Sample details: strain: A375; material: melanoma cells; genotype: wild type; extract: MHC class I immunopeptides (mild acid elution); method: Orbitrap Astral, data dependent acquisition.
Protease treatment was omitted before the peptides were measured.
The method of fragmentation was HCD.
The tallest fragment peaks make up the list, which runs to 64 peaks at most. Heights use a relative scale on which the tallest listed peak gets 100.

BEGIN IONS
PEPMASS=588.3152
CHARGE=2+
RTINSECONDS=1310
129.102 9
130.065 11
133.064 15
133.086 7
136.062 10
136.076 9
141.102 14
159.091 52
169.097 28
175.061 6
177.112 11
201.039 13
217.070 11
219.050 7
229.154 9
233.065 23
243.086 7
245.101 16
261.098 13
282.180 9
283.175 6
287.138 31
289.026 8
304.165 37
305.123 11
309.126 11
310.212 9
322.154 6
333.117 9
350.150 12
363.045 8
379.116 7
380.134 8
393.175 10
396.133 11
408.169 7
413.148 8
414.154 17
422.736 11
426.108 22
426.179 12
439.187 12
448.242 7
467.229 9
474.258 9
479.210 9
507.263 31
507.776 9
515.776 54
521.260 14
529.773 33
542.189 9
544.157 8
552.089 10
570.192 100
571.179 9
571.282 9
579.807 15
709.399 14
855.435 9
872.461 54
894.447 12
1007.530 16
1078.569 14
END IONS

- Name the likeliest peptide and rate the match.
  PALKNGQYWV
Reliability: near certain

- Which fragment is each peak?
  136.08 -> immonium Y | 141.10 -> a2+ | 159.09 -> immonium W | 169.10 -> b2+ | 282.18 -> b3+ | 304.17 -> y2+ | 467.23 -> y3+ | 521.26 -> b9-NH3++ | 529.77 -> b9++ | 709.40 -> b7+ | 855.44 -> b8-NH3+ | 872.46 -> b8+ | 894.45 -> y7+ | 1007.53 -> y8+ | 1078.57 -> y9+

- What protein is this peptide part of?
  Chondroitin sulfate proteoglycan 4 (CSPG4, Q6UVK1), residues 2313 to 2322.

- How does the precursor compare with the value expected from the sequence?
  m/z (calc) = 588.3140; error = +2.0 ppm.

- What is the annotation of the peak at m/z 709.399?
  The peak at m/z 709.399 belongs to b7+, i.e. the first 7 residues (PALKNGQ), charge 1+.

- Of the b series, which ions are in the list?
  b2, b3, b7, b8 and b9.